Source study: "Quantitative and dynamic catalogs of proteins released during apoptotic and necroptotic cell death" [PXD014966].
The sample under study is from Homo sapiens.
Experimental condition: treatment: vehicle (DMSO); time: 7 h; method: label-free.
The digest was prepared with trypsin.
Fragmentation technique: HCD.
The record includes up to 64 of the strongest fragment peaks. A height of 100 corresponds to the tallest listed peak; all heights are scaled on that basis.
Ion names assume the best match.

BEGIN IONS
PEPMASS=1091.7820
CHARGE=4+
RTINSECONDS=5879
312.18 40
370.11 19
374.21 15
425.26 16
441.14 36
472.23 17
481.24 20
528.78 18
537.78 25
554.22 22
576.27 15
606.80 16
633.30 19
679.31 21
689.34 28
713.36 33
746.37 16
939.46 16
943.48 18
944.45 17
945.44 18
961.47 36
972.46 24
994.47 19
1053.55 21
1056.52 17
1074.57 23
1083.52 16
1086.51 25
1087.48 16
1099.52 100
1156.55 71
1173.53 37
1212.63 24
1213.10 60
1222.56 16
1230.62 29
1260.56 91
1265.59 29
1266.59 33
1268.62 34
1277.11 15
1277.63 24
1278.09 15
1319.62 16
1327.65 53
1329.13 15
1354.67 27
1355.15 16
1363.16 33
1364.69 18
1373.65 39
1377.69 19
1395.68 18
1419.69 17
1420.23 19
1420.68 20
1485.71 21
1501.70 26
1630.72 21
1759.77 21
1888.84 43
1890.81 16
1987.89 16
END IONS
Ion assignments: 312.18 = y2 +HR | 425.26 = y3 +I | 713.36 = y5 +C[Carbamidomethyl]Q | 972.46 = y7 +C[Carbamidomethyl]V | 1086.51 = y8 +N | 1173.53 = y9 +S | 1260.56 = y10 +S | 1373.65 = y11 +L | 1501.70 = y12 +Q | 1630.72 = y13 +E | 1759.77 = y14 +E | 1888.84 = y15 +E | 1987.89 = y16 +V | 1099.52 = y18++ +PL | 1156.55 = y19++ +N | 1213.10 = y20++ +L | 1277.11 = y21++ +Q | 1327.65 = y22++ +T | 1363.16 = y23++ +A | 1419.69 = y24++ +L | 374.21 = b3 +LLM[Oxidation] | 576.27 = b5 +SD | 633.30 = b6 +G | 746.37 = b7 +L | 961.47 = b9 +NT | 1395.68 = b13 | 1268.62 = y21-NH3++ | 1354.67 = y23-NH3++ | 944.45 = b9-NH3 | 1056.52 = b10-H2O | 1230.62 = b12-H2O | 1377.69 = b13-H2O
Likeliest peptide: LLM[Oxidation]SDGLNTLSSFMLATQLNPLVEEEQLSSNC[Carbamidomethyl]VC[Carbamidomethyl]QIHR, probability 99%
Chemical formula: C184H303N51O63S4
Precursor mass error: +0.7 ppm
Intensity explained: 62%
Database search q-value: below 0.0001
Source protein: Replication protein A 70 kDa DNA-binding subunit (RPA1, P27694)
Neutral mass: 4363.099 Da
Stretches of unproven order: L1-M3, S4-D5, N8-T9, L10-F13, P21-L22, C32-V33, C34-Q35, H37-R38